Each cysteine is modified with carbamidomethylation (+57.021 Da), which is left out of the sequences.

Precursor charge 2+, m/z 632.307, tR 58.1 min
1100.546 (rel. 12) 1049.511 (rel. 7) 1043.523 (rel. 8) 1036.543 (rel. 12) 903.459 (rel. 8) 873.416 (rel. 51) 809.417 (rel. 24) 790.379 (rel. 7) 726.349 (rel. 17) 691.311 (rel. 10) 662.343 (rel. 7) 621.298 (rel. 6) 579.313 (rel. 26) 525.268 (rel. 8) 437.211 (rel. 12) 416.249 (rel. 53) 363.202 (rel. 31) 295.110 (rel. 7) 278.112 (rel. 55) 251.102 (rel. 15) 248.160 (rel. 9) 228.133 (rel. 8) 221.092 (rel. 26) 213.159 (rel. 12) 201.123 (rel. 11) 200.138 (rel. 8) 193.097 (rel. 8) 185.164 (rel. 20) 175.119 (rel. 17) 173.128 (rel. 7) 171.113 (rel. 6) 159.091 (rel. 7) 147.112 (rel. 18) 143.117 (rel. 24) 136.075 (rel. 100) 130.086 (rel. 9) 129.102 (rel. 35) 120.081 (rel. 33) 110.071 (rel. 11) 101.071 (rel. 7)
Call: YGGIFM[Oxidation]YPATK
Est. probability: 0.99
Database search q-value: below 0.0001 | Protein match: Fructose-1,6-bisphosphatase isozyme 2 (100114529, A0A7M7IPB6) | Residues: 261-271
Assignments: 120.081 is immonium F | 129.102 is y1-H2O | 130.086 is y1-NH3 | 136.075 is immonium Y | 143.117 is int GI-CO | 147.112 is y1 | 171.113 is int GI | 193.097 is a2 | 221.092 is b2 | 228.133 is int GGI | 248.160 is y2 | 278.112 is b3 | 295.110 is int FM[Oxidation] | 416.249 is y4 | 437.211 is y7^2 | 579.313 is y5 | 621.298 is b6-CH4SO | 726.349 is y6 | 809.417 is y7-CH4SO | 873.416 is y7 | 1036.543 is y10-CH4SO | 1043.523 is y9 | 1100.546 is y10

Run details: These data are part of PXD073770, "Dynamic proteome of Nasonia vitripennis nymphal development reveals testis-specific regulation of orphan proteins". Source species: Nasonia vitripennis. enzyme=trypsin. Measurements were performed with Q Exactive HF as the instrument.